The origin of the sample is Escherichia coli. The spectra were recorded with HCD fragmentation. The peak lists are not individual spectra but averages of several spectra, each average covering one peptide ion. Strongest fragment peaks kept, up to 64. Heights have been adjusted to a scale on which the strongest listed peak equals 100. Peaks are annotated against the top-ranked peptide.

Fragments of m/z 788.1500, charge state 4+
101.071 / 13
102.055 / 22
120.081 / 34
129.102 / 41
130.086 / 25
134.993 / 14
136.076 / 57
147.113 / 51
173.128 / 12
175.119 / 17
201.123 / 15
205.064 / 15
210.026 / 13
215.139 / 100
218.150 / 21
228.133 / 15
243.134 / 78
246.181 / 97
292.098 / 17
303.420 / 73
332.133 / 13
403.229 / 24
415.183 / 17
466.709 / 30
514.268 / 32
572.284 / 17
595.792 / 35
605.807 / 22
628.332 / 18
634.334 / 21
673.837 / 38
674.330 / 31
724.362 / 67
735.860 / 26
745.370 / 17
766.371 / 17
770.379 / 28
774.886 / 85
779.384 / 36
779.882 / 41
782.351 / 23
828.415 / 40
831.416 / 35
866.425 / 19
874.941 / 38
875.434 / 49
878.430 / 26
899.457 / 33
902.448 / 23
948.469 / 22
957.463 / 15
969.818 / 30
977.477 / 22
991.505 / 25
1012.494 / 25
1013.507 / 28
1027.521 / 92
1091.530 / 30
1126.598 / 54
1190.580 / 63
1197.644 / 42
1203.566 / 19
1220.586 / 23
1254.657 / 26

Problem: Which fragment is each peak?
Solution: 102.055 [Imm-E], 129.102 [y1-H2O], 130.086 [y1-NH3], 136.076 [Imm-Y], 147.113 [y1], 173.128 [int(SL-CO)], 201.123 [int(SL)], 205.064 [int(GM[Oxidation])], 215.139 [a2], 228.133 [int(VAG)], 243.134 [b2], 246.181 [y2], 292.098 [int(GM[Oxidation]S)], 415.183 [b4], 514.268 [b9++], 595.792 [y12++], 634.334 [y6], 673.837 [y14++], 674.330 [y14++ iso1], 724.362 [y15++], 735.860 [b14-H2O++], 766.371 [y16-NH3++], 774.886 [y16++], 828.415 [y8], 831.416 [y17++], 866.425 [y18-NH3++], 874.941 [y18++], 875.434 [y18++ iso1], 899.457 [y9], 902.448 [b17++], 948.469 [y19++], 969.818 [y29+++], 1012.494 [y21++], 1027.521 [b9], 1126.598 [b10], 1190.580 [y12], 1197.644 [b11], 1254.657 [b12]

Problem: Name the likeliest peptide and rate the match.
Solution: LEGDLLRTEVAGM[Oxidation]SLTTGVYGAAGHSSVDVK (confidence 0.99)

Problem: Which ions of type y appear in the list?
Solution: y1, y2, y6, y8, y9, y12, y14, y15, y16, y17, y18, y19, y21 and y29.

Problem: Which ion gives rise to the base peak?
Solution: The peak at m/z 215.139 is assigned to a2, which represents the first 2 residues (LE), charge 1+, minus CO.